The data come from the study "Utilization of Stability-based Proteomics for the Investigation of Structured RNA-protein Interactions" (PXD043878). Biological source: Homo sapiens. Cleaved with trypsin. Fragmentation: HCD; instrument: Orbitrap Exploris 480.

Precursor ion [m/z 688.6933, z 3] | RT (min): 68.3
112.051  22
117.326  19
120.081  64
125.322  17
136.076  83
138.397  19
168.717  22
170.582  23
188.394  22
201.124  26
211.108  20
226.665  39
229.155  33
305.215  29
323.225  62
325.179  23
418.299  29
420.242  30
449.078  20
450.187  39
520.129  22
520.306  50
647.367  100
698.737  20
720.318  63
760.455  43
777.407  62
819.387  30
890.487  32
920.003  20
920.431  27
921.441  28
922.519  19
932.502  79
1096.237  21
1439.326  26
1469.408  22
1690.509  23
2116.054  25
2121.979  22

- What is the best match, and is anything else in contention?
  1. (+304.21)-DVQIGDIVTVGEC(+45.99)RPL 0.99

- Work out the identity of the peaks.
  229.16 = y2, 720.32 = y6, 819.39 = y7, 920.43 = y8, 420.24 = b1, 647.37 = b3, 760.46 = b4, 932.50 = b6, 305.22 = cleaved tag, 921.44 = y8 13C